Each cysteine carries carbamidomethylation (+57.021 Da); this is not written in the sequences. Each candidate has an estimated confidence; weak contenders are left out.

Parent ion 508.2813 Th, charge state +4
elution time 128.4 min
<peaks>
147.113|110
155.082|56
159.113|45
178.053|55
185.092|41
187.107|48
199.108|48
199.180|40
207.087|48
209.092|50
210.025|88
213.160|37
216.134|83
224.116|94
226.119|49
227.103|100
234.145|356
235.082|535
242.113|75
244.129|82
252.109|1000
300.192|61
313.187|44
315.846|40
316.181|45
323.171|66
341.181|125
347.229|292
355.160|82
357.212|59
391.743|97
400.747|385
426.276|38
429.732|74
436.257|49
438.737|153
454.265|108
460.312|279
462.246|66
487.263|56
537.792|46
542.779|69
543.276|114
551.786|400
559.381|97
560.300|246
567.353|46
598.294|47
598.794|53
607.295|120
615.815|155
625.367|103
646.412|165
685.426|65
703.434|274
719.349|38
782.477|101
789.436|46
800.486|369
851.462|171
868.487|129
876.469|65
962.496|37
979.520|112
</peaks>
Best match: NHPIKAQSPEQPGSVILSK
Chance of being right: 99%
Not ruled out: none found
Mods: none | Error: +0.2 ppm | Intensity explained: 83% | Backbone bonds with an ion: 14 of 18 | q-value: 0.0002 | Precursor neutral mass: 2029.096 Da
Peak labels:
147.11 → y1
155.08 → int. PG
159.11 → int. SV-CO
185.09 → int. SP
187.11 → int. SV
199.11 → int. PE-CO
209.09 → int. PE-H2O
213.16 → int. VI
216.13 → y2-H2O
224.12 → a2
226.12 → int. QP
227.10 → int. PE
234.15 → y2
235.08 → b2-NH3
242.11 → int. PGS
244.13 → int. GSV
252.11 → b2
300.19 → int. SVI
341.18 → int. PGSV
347.23 → y3
355.16 → int. PEQ
357.21 → int. GSVI
391.74 → y8-H2O(2+)
400.75 → y8(2+)
429.73 → b8-H2O(2+)
438.74 → b8(2+)
454.27 → int. PGSVI
460.31 → y4
462.25 → b4
487.26 → b9(2+)
542.78 → b10-H2O(2+)
543.28 → b10-NH3(2+)
551.79 → b10(2+)
559.38 → y5
567.35 → int. PGSVIL
607.30 → b11-NH3(2+)
615.82 → b11(2+)
625.37 → int. PIKAQS
646.41 → y6
685.43 → y7-H2O
703.43 → y7
782.48 → y8-H2O
789.44 → b7
800.49 → y8
876.47 → b8

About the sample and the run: Protease for the digest: trypsin. Instrument for these spectra: Q Exactive.